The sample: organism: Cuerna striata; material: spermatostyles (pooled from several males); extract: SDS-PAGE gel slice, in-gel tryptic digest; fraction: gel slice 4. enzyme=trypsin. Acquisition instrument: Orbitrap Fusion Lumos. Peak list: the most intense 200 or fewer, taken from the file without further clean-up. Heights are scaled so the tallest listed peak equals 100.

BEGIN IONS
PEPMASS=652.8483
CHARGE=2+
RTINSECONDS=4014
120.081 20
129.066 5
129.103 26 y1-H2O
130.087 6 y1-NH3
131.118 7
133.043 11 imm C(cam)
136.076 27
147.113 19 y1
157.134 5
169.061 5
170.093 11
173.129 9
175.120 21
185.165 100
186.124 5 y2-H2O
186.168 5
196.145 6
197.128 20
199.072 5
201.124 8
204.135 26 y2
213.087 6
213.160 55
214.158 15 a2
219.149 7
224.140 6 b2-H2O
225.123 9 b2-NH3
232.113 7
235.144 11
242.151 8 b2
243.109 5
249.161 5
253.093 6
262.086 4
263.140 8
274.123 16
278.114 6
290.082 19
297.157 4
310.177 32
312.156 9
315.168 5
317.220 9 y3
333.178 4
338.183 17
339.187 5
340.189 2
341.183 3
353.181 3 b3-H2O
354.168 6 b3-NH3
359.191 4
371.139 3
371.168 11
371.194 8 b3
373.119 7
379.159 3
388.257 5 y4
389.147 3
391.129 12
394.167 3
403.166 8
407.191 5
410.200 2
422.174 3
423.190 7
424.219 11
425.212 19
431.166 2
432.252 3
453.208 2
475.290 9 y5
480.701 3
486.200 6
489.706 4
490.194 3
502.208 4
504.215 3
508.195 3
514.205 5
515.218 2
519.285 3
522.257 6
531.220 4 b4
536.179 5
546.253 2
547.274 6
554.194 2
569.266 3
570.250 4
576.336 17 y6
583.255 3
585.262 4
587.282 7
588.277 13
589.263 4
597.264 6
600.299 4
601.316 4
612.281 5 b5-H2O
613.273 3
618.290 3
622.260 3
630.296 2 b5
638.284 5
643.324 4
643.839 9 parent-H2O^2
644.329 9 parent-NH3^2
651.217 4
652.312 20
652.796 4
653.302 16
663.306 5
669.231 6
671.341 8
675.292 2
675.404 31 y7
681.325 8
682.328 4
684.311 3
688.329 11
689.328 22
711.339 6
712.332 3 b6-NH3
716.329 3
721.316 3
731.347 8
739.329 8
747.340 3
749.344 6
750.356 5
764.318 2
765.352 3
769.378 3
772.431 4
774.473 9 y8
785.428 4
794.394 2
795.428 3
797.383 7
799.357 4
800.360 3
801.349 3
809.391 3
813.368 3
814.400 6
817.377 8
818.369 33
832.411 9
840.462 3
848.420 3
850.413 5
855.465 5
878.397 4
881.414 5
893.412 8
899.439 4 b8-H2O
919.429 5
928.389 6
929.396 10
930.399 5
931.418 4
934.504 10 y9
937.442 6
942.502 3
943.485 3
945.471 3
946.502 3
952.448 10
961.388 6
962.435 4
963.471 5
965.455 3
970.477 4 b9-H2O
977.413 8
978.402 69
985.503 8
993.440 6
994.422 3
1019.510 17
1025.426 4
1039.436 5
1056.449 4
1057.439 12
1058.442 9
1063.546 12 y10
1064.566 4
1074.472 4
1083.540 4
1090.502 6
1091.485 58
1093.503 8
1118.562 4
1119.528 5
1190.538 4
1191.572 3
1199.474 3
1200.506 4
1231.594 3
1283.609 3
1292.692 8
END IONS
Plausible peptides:
  QLEC[Carbamidomethyl]VVTSAIGK (prob. 0.99)
Modified residues: carbamidomethylation on C4
Molecular formula: C55H97N15O19S
Calculated mass: 1303.6806 Da
Intensity explained: 18%
Cleavages seen: 10 of 11
Measured neutral mass: 1303.682 Da